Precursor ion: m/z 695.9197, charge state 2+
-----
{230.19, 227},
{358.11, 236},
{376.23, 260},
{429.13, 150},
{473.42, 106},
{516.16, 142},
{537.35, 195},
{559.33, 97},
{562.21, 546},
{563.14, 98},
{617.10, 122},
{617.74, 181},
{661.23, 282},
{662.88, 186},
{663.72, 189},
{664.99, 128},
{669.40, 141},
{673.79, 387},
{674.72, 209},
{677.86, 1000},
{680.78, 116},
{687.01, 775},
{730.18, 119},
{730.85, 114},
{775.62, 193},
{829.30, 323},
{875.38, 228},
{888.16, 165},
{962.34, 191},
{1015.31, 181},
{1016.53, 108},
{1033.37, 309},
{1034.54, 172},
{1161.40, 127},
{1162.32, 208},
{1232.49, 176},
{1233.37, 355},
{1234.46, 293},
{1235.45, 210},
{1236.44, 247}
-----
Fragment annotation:
| m/z | ion |
|---|---|
| 687.01 | parent-H2O 2+ |
| 562.21 | y3 |
| 829.30 | b6 |
| 1033.37 | y8 |
| 661.23 | y4 |
| 376.23 | y1 |
| 358.11 | b1 |
| 875.38 | y6 |
| 962.34 | y7 |
| 1015.31 | b8 |
| 1034.54 | y8 13C |
| 429.13 | b2 |
| 516.16 | b3 |
| 617.10 | b4 |
| 730.18 | b5 |
| 563.14 | y3 13C |
Assignment: (tmt)-QASTLVGEK(tmt)
Chance of being right: 0.99
Molecular formula: C55[13C]8H109N13[15N]2O19
Calculated mass: 1389.8233 Da
Error: +1.1 ppm
Intensity explained: 44%
Bond coverage: 7 of 8
Taxon: Mus musculus

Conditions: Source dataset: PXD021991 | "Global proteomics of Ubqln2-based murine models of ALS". Species listed for the study: Homo sapiens and Mus musculus. Digestion enzyme: trypsin. The peptide ions were fragmented by CID. Fragment tolerance: 0.5 m/z.